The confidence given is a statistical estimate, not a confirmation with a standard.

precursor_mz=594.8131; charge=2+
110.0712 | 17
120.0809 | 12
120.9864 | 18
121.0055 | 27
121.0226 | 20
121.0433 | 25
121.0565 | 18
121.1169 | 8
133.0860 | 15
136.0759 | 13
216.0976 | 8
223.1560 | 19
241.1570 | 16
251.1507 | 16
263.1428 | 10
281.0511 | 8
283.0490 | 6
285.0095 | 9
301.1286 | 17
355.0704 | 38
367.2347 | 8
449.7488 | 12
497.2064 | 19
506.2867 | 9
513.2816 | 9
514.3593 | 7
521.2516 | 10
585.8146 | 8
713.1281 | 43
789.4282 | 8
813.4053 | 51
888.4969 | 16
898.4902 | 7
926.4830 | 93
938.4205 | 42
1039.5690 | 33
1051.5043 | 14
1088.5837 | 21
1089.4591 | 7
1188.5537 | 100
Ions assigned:
263.14: y_2 +LM
789.43: y_6
888.50: y_7 +V
513.28: y_8++ +H
301.13: b_2 +YH
813.41: b_6
926.48: b_7 +I
1039.57: b_8 +L
898.49: a_7
110.07: imm H
136.08: imm Y
Possible sequences:
* YHVREQILM	99%
PTMs: none | Elemental formula: C53H85N15O14S | Calculated mass: 1187.6121 Da | Share of listed intensity explained: 33% | Bonds covered: 6 of 8 | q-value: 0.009 | Source protein: Periodic tryptophan protein 2 homolog (PWP2, Q15269) | Protein positions: 632-640 | Observed mass: 1187.612 Da

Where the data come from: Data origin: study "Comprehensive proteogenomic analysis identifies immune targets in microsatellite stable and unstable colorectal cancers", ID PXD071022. Species: Homo sapiens. The sample: material: primary tumor tissue (colon); clinical group: colorectal adenocarcinoma; extract: HLA class I peptides (W6/32 immunoprecipitation). Note that the peptides were measured with no protease digestion. The data come from Orbitrap Ascend.